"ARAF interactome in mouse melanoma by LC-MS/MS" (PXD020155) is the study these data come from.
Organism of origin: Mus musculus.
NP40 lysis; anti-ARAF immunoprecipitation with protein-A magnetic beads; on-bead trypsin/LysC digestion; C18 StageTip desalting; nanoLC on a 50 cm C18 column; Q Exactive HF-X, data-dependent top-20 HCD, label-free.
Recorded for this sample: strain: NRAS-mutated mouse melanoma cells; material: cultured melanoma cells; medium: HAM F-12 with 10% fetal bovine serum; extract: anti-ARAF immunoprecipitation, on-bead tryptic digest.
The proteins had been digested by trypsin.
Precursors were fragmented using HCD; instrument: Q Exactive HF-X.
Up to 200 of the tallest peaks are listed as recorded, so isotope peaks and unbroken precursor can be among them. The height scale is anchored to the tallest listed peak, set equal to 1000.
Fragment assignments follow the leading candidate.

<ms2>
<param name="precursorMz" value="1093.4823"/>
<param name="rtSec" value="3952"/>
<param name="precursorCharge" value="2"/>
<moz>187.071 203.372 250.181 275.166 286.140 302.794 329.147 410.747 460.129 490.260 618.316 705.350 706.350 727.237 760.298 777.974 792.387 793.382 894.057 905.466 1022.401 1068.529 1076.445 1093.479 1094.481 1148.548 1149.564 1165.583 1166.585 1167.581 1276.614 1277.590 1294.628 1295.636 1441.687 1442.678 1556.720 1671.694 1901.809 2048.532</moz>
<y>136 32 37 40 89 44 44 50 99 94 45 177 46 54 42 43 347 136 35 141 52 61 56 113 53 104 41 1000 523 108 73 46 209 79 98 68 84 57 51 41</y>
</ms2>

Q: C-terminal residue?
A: Lysine (K)

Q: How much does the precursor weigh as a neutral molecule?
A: 2184.950 Da = 2 × (m/z − 1.00728).

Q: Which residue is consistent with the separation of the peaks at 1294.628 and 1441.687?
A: Here the gap is 147.059, a match for phenylalanine (F) with its residue mass of 147.068.

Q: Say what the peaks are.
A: 490.260: y4, 618.316: y5 +Q, 705.350: y6 +S, 792.387: y7 +S, 905.466: y8 +L, 1068.529: y9 +Y, 1165.583: y10 +P, 1294.628: y11 +E, 1441.687: y12 +F, 1556.720: y13 +D, 187.071: b2 +DA, 286.140: b3 +V, 1148.548: y10-NH3, 1276.614: y11-H2O, 1277.590: y11-NH3, 1093.479: parent(2+), 329.147: int VND, 460.129: int NDDD, 706.350: y6 M+1, 1166.585: y10 M+1, 1167.581: y10 M+2, 1295.636: y11 M+1, 1442.678: y12 M+1

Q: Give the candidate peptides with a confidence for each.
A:
* DAVNDDDFEPYLSSQTNQK (prob. 0.99)

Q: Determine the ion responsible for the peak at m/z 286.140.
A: The identity of the m/z 286.140 peak is b3: the first 3 residues (DAV), charge 1+.